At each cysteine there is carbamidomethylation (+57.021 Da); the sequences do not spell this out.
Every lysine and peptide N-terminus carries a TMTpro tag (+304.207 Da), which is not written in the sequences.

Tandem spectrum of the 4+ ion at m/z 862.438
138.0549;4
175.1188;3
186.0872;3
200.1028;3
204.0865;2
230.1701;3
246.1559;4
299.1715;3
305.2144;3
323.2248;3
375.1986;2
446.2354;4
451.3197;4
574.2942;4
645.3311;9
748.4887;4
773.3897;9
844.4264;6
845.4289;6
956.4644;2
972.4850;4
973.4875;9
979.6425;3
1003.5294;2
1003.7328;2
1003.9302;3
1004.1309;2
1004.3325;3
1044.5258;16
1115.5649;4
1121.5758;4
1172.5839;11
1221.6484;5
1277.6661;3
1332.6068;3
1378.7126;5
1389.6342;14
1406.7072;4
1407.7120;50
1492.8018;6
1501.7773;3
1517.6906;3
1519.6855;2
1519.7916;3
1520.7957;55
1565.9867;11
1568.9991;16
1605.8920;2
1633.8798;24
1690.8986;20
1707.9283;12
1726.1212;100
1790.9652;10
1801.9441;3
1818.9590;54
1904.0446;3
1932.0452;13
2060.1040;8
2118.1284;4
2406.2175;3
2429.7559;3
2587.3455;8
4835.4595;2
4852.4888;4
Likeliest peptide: RHHQEEVGELLGQIQGCGAAQAQAQAEAR
P(correct): 0.90
PTMs: only the fixed ones; Chemical formula: C136[13C]7H233N47[15N]2O48S; Monoisotopic mass: 3445.7194 Da; Cleavages seen: 13 of 28; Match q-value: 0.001; Protein match: Neurofilament heavy polypeptide (Nefh, P16884); Organism: Rattus norvegicus; Stretches of unproven order: R1-E6, V7-G8, L11-A20
Annotated peaks:
| m/z | ion |
|---|---|
| 175.1188 | y1 |
| 246.1559 | y2 |
| 305.2144 | whole tag |
| 375.1986 | y3 |
| 446.2354 | y4 |
| 574.2942 | y5 |
| 645.3311 | y6 |
| 773.3897 | y7 |
| 844.4264 | y8 |
| 972.4850 | y9 |
| 1121.5758 | b6 |
| 1277.6661 | b8 |
| 1378.7126 | a9 |
| 1406.7072 | b9 |
| 1501.7773 | b10-H2O |
| 1519.7916 | b10 |

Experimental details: The origin of the sample is Rattus norvegicus. Sample details: material: hippocampus; time: aged (70 weeks old at start); tmt mix: ethanol gavage and water gavage rats; fraction: 19. Digestion of the proteins employed trypsin. Spectra were acquired on Q Exactive HF.